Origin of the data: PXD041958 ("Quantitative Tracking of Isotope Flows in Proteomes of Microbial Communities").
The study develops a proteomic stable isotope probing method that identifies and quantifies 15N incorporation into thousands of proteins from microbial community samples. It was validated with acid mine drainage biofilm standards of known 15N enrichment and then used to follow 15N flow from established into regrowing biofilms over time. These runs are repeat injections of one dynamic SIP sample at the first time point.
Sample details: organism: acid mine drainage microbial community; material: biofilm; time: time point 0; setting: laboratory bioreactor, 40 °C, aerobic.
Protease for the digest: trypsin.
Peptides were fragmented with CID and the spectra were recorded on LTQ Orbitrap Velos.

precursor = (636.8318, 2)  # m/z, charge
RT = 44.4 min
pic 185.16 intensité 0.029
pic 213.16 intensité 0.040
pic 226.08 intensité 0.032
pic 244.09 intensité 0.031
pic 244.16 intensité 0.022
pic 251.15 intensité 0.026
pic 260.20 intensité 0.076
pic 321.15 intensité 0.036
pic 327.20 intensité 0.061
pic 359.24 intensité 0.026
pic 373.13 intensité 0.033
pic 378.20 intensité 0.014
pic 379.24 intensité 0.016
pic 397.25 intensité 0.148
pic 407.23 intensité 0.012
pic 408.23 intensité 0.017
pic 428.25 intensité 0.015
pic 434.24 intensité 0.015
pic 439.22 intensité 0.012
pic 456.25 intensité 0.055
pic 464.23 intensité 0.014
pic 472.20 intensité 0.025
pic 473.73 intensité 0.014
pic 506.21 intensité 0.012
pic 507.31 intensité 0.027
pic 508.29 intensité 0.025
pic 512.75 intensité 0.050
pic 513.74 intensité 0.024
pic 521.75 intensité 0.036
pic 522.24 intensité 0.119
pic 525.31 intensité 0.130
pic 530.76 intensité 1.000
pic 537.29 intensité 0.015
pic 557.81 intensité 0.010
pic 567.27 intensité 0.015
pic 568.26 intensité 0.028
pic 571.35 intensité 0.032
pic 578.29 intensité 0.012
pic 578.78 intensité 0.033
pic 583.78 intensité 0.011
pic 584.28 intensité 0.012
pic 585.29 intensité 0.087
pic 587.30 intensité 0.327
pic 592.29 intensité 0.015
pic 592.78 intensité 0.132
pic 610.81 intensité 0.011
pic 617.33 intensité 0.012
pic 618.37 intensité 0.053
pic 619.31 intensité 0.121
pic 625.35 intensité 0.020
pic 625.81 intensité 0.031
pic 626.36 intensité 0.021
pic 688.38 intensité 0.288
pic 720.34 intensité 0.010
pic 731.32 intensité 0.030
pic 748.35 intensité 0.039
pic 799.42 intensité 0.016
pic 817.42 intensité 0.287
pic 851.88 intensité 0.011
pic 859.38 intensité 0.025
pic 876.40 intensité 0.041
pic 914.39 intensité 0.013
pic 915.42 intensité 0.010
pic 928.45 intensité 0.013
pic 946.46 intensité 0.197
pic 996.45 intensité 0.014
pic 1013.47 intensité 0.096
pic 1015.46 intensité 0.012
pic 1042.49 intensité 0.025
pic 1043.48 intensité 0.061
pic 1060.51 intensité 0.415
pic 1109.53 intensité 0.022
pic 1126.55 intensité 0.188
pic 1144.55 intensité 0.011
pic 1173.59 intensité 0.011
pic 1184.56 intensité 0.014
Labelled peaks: 260.20 y2; 397.25 y3; 525.31 y4; 688.38 y5; 817.42 y6; 946.46 y7; 473.73 y7^2+; 1060.51 y8; 530.76 y8^2+; 1173.59 y9; 587.30 y9^2+; 213.16 b2; 327.20 b3; 456.25 b4; 585.29 b5; 748.35 b6; 876.40 b7; 1013.47 b8; 1126.55 b9; 379.24 y3-18; 507.31 y4-18; 508.29 y4-17; 799.42 y6-18; 928.45 y7-18; 1042.49 y8-18; 1043.48 y8-17; 521.75 y8-18^2+; 522.24 y8-17^2+; 578.78 y9-17^2+; 439.22 b4-17; 567.27 b5-18; 568.26 b5-17; 731.32 b6-17; 859.38 b7-17; 996.45 b8-17; 1109.53 b9-17; 185.16 a2; 428.25 a4; 244.09 internal NQ[+0.9840]; 251.15 internal HL; 373.13 internal NQ[+0.9840]E
Likeliest peptide: VLNQ[+0.9840]EYQHLK - 99%
Mods: deamidation on Q4
Elemental formula: C57H89N15O18
Theoretical neutral mass: 1271.6510 Da
Backbone bonds with an ion: 9 of 9
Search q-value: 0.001
Measured neutral mass: 1271.649 Da